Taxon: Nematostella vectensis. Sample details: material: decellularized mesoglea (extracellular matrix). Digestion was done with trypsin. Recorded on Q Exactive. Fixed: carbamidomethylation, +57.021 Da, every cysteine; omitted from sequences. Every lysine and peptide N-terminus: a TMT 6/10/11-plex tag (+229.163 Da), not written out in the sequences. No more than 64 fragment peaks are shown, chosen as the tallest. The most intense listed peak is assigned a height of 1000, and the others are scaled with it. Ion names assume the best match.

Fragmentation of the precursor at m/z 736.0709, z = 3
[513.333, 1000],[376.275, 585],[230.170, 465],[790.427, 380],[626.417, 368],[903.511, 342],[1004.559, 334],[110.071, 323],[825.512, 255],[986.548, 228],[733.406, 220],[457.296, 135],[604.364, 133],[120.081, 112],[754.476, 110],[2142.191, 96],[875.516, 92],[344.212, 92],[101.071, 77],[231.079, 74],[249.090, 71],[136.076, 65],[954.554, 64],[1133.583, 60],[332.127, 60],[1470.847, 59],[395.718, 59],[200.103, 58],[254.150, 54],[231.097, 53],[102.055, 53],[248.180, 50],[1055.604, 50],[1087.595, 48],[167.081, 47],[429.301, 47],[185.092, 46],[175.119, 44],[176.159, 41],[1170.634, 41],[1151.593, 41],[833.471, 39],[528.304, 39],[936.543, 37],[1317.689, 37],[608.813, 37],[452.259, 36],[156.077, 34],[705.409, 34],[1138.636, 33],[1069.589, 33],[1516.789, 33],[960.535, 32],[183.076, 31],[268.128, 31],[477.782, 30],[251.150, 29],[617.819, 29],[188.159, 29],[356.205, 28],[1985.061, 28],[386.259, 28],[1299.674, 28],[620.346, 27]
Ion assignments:
376.275,y1
513.333,y2
626.417,y3
754.476,y4
825.512,y5
954.554,y6
477.782,y6++
1055.604,y7
528.304,y7++
344.212,b1
457.296,b2
604.364,b3
733.406,b4
790.427,b5
903.511,b6
1004.559,b7
1151.593,b8
936.543,y6-H2O
1138.636,y8-CH4SO
986.548,b7-H2O
1087.595,b8-CH4SO
1133.583,b8-H2O
1317.689,b10-CH4SO
1516.789,b12-CH4SO
429.301,a2
705.409,a4
875.516,a6
200.103,int AQ
231.079,int TM(ox)-H2O
231.097,int TE
249.090,int TM(ox)
251.150,int LH
101.071,imm. Q
102.055,imm. E
110.071,imm. H
120.081,imm. F
230.170,cleaved tag
Leading candidate: NLFEGLTM(ox)TEAQLHK - high, 99%
Theoretical neutral mass: 2205.1869 Da; Precursor error: +1.8 ppm; Share of listed intensity explained: 84%; Cleavages seen: 14 of 14; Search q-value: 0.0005; Source protein: GrpE protein homolog (NEMVEDRAFT_v1g179966, A7RMW1); Organism: Nematostella vectensis; Stretches of unproven order: none